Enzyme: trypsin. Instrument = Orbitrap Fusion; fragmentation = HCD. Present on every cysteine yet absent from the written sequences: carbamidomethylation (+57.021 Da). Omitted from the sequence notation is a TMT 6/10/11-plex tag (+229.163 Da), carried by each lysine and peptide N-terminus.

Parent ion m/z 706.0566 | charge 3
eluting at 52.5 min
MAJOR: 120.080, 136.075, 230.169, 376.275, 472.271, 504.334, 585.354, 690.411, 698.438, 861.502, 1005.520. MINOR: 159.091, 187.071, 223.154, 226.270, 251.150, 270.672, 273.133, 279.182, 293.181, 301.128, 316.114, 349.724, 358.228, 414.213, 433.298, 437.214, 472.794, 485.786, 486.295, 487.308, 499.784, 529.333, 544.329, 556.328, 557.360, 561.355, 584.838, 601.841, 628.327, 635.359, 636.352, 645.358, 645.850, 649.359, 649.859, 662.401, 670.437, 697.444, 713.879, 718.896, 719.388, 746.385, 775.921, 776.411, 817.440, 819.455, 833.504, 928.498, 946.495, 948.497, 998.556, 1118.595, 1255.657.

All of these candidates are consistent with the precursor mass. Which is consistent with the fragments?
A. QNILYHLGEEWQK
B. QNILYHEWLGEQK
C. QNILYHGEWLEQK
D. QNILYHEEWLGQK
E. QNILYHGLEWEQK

The answer is A, QNILYHLGEEWQK.

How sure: 0.99
Assigned peaks: Imm-Y = 136.075; Imm-W = 159.091; int. GE = 187.071; int. HL-CO = 223.154; whole tag = 230.169; int. HL = 251.150; int. YH-CO = 273.133; int. YH = 301.128; int. GEE = 316.114; b(1) = 358.228; y(1) = 376.275; int. LYH = 414.213; int. HLGE = 437.214; b(2) = 472.271; y(2)-NH3 = 487.308; b(6)^2 = 499.784; y(2) = 504.334; b(7)^2 = 556.328; a(3) = 557.360; b(8)^2 = 584.838; b(3) = 585.354; b(9)^2 = 649.359; b(9)^2+i = 649.859; y(3) = 690.411; b(4) = 698.438; b(10)^2 = 713.879; y(4) = 819.455; a(5) = 833.504; b(5) = 861.502; y(5) = 948.497; b(6) = 998.556; y(6) = 1005.520; y(7) = 1118.595; y(8) = 1255.657